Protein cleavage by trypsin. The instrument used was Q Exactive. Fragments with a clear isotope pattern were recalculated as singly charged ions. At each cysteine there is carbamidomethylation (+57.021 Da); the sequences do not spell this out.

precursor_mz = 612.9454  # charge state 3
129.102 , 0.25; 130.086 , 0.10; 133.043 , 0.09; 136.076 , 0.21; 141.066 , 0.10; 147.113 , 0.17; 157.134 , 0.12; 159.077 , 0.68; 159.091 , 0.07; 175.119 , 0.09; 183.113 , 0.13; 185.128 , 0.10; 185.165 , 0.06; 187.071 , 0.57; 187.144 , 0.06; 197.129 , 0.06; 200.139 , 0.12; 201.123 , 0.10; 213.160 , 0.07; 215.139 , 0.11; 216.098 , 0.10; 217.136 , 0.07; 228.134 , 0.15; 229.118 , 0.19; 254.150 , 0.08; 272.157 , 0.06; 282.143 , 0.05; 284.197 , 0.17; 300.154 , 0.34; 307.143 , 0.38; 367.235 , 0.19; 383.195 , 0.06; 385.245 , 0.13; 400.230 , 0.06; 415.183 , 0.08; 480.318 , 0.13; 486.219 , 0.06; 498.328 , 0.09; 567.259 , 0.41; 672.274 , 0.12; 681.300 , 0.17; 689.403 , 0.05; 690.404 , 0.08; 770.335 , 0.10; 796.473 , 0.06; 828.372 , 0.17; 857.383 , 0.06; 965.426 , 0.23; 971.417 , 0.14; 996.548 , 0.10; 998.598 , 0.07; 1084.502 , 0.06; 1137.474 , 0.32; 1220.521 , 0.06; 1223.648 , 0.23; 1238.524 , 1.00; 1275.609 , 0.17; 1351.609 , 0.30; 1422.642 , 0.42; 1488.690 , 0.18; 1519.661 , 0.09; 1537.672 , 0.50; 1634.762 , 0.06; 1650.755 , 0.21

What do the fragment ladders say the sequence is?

The precursor m/z of 612.9454 at charge 3+ translates to a neutral mass of 1835.814 Da.

y ladder as read from the C-terminus, with water plus a proton (19.018) as the base:
y1 147.113: +128.095 = K
y2 307.143: +160.030 = C(+57.02)
y4 567.259: +260.116 = a gap that fits L/I + M(+15.99), or P + Y (order open)
y5 681.300: +114.041 = N
y6 828.372: +147.072 = F
y7 965.426: +137.054 = H
y9 1137.474: +172.048 = a gap that fits D + G (order open)
y10 1238.524: +101.050 = T
y11 1351.609: +113.085 = L/I
y12 1422.642: +71.033 = A
y13 1537.672: +115.030 = D
y14 1650.755: +113.083 = L/I
From the last y ion to the whole peptide (MH+): 186.07 = a gap that fits W, or A + D, or E + G (order open)

Here is the b series, read from the N-terminus and starting from a proton (1.007):
b(n) 187.071: +186.064 = a gap that fits W, or A + D, or E + G (order open)
b(n) 300.154: +113.083 = L/I
b(n) 415.183: +115.029 = D
b(n) 486.219: +71.036 = A

Putting the steps together: {186.064}LDALT{172.048}HFN{260.116}CK. This is not a full sequence. L is written for L/I.

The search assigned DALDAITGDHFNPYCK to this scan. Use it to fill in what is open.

186.064: DA, 186.064 by calculation
172.048: GD, 172.048 by calculation
260.116: PY, 260.116 by calculation
The peptide's calculated mass is 1835.815 Da.

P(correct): 99%
Annotated peaks: y1-H2O at 129.102 | y1-NH3 at 130.086 | imm C(cam) at 133.043 | imm Y at 136.076 | y1 at 147.113 | internal AL-CO at 157.134 | a2 at 159.077 | internal AL at 185.128 | b2 at 187.071 | internal IT-CO at 187.144 | internal IT-H2O at 197.129 | internal LD-CO at 201.123 | internal IT at 215.139 | internal LD at 229.118 | a3 at 272.157 | b3-H2O at 282.143 | b3 at 300.154 | y2 at 307.143 | b4 at 415.183 | b5 at 486.219 | y4 at 567.259 | y5 at 681.300 | y6 at 828.372 | y7 at 965.426 | y9 at 1137.474 | y10-H2O at 1220.521 | y10 at 1238.524 | y11 at 1351.609 | y12 at 1422.642 | y13-H2O at 1519.661 | y13 at 1537.672 | y14 at 1650.755